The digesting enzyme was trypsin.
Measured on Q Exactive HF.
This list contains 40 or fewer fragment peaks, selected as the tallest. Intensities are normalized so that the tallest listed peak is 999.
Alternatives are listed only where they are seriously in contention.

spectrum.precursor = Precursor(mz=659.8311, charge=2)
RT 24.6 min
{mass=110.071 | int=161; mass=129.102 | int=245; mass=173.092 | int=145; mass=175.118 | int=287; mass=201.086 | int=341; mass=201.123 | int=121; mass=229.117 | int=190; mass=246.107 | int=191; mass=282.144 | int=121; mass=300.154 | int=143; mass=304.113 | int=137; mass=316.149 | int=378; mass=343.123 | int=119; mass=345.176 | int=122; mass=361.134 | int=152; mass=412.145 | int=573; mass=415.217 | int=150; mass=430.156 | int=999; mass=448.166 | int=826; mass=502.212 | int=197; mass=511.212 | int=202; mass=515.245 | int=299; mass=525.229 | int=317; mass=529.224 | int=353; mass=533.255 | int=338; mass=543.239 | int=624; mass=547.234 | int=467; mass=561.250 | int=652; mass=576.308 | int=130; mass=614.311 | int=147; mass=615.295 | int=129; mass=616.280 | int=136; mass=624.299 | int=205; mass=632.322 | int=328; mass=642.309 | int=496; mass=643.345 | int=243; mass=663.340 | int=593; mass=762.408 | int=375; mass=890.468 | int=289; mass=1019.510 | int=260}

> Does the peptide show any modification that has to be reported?
Modifications to report: none.

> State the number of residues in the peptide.
Its length is 12 residues.

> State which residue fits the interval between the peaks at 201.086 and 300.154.
A gap of 99.068 fits valine (V), residue mass 99.068.

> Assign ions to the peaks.
175.12: y1 +R; 576.31: y5; 663.34: y6 +S; 762.41: y7 +V; 890.47: y8 +Q; 1019.51: y9 +E; 201.09: b2 +EA; 300.15: b3 +V; 282.14: b3-18; 173.09: a2

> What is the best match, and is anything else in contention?
EAVEQVSSSNLR
How sure: high

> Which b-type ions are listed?
b2 and b3.